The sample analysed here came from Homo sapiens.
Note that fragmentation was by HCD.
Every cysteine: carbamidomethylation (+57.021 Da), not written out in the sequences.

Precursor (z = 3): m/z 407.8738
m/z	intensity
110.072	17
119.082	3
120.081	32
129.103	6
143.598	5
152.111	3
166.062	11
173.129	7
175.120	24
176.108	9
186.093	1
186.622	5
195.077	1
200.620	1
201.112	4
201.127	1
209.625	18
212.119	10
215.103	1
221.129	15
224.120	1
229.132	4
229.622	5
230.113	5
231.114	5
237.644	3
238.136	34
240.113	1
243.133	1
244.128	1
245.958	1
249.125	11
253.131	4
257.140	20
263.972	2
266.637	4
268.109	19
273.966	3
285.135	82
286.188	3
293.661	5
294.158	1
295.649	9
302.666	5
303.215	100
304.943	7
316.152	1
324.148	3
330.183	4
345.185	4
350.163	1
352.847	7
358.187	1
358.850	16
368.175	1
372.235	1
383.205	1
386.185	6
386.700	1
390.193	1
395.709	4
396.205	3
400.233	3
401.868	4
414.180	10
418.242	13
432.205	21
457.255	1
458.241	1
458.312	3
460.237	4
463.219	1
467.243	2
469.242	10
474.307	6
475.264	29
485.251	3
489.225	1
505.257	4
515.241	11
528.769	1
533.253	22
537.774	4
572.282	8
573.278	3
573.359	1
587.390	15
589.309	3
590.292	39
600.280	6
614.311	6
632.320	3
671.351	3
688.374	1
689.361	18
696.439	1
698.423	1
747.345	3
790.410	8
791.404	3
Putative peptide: FHFTVDGN[Deamidated]KR (99%)
Modified residues: deamidation on N8
Calculated monoisotopic mass: 1220.5938 Da
Matched intensity: 76%
Backbone bonds with an ion: 9 of 9
Precursor neutral mass: 1220.600 Da
Residues the ladder does not order: none
Annotated peaks: Imm-H 110.07, Imm-F 120.08, y2-NH3++ 143.60, y2++ 152.11, y1 175.12, y3-NH3++ 201.11, y3++ 209.63, int VD 215.10, int FT-CO 221.13, y4-NH3++ 229.62, int FT-H2O 231.11, y4++ 238.14, int N[Deamidated]K 244.13, int FT 249.13, a2 257.14, b2 285.14, y2-NH3 286.19, y5++ 295.65, y2 303.22, int TVD 316.15, y6++ 345.19, y9+++ 358.85, int HFT-H2O 368.18, int HFT 386.19, y7-H2O++ 386.70, y7++ 395.71, y3-H2O 400.23, parent-H2O+++ 401.87, y3 418.24, b3 432.21, y4-H2O 457.26, y4-NH3 458.24, y8-H2O++ 460.24, int FTVD 463.22, y8++ 469.24, y4 475.26, int HFTV 485.25, a4 505.26, b4-H2O 515.24, y9-H2O++ 528.77, b4 533.25, y9++ 537.77, y5-H2O 572.28, y5 590.29, b5-H2O 614.31, b5 632.32, y6-H2O 671.35, y6 689.36, b6 747.35, y7 790.41